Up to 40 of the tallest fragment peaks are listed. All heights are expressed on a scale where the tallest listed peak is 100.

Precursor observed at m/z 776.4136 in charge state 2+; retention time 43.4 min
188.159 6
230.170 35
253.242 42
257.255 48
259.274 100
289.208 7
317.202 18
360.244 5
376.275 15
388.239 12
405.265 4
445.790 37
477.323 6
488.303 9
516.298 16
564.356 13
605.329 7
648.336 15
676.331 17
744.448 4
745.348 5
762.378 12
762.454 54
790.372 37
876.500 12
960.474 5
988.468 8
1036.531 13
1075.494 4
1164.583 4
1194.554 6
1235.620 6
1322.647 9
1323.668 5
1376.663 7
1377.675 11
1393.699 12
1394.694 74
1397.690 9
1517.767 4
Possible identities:
1. (+229.16)-SAQC(+57.02)NPTSTK(+229.16)	0.99
Modified residues: a TMT 6/10/11-plex tag on the N-terminus, carbamidomethylation on C4 and a TMT 6/10/11-plex tag on K10 | Chemical formula: C58[13C]8H112N16[15N]2O22S | Monoisotopic mass: 1550.8128 Da | Bond coverage: 8 of 9 | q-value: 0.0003 | From protein: Uncharacterized protein (MGAL_10B014293, A0A8B6FVG8) | Protein positions: 108-117 | Species: Mytilus galloprovincialis | Measured neutral mass: 1550.813 Da
Assigned peaks:
188.159 6 none
230.170 35 intact tag
253.242 42 none
257.255 48 none
259.274 100 none
289.208 7 a1
317.202 18 b1
360.244 5 a2
376.275 15 y1
388.239 12 b2
405.265 4 none
445.790 37 none
477.323 6 y2
488.303 9 a3
516.298 16 b3
564.356 13 y3
605.329 7 none
648.336 15 a4
676.331 17 b4
744.448 4 y5-H2O
745.348 5 none
762.378 12 a5
762.454 54 y5
790.372 37 b5
876.500 12 y6
960.474 5 a7
988.468 8 b7
1036.531 13 y7
1075.494 4 b8
1164.583 4 y8
1194.554 6 none
1235.620 6 y9
1322.647 9 none
1323.668 5 none
1376.663 7 none
1377.675 11 none
1393.699 12 none
1394.694 74 none
1397.690 9 none
1517.767 4 none

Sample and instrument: The biological material was derived from Mytilus galloprovincialis. Experimental condition: run type: fraction series; material: gills; mixed conditions: control, solvent control (acetone) and TDCPP 10 µg/L at 7 and 28 days; extract: high pH reversed-phase peptide fraction; fraction: fraction 4. Digestion of the proteins employed trypsin. Spectrometer: LTQ Orbitrap Elite.